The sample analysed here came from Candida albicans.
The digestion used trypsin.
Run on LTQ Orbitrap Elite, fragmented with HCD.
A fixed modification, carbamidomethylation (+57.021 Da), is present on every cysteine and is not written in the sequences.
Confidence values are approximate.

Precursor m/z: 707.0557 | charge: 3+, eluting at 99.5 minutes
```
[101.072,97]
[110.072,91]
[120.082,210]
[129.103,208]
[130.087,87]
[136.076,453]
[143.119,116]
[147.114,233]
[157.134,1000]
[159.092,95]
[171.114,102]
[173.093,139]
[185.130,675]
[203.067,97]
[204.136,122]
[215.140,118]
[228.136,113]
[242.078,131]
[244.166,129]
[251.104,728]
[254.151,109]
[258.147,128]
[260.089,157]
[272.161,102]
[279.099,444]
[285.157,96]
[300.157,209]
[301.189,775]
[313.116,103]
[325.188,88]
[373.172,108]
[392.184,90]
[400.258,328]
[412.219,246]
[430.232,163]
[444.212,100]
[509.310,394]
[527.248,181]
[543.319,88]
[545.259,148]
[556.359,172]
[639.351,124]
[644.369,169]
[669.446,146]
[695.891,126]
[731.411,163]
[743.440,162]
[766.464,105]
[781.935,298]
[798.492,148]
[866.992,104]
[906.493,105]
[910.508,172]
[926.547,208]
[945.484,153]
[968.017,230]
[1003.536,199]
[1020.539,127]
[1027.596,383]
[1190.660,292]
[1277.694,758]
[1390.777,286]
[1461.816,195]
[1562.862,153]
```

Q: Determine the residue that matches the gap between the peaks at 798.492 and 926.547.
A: Delta = 128.055; match: glutamine (Q) (residue mass 128.059).

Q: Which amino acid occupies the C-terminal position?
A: Residue: lysine (K).

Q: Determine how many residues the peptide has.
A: Peptide length = 20 residues.

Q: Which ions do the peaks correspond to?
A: y1 at 147.114 | y4 at 400.258 | y5 at 556.359 | y6 at 669.446 | y7 at 798.492 | y8 at 926.547 | y9 at 1027.596 | y10 at 1190.660 | y11 at 1277.694 | y11^2 at 639.351 | y12 at 1390.777 | y12^2 at 695.891 | y13 at 1461.816 | y13^2 at 731.411 | y14 at 1562.862 | y14^2 at 781.935 | y16^2 at 866.992 | y17^2 at 910.508 | y18^2 at 968.017 | y19^2 at 1003.536 | b2 at 185.130 | b3 at 300.157 | b5 at 444.212 | y1-H2O at 129.103 | y1-NH3 at 130.087 | a2 at 157.134 | a3 at 272.161 | int GL-CO at 143.119 | int GL at 171.114 | int TA at 173.093 | int DS at 203.067 | int LT at 215.140 | int DSG-H2O at 242.078 | int SY at 251.104 | int PGV at 254.151 | int SGL at 258.147 | int DSG at 260.089 | int DSGL at 373.172 | immonium Q at 101.072 | immonium Y at 136.076

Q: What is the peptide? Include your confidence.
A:
- IADSGLTALSYTQELRPGVK, 99%

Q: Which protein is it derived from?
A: Mitochondrial outer membrane protein porin (POR1, P83781), residues 236 to 255.

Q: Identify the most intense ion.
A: That peak, m/z 157.134, is a2: the first 2 residues (IA), charge 1+, minus CO.

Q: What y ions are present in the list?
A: y1, y4, y5, y6, y7, y8, y9, y10, y11, y12, y13, y14, y16, y17, y18 and y19.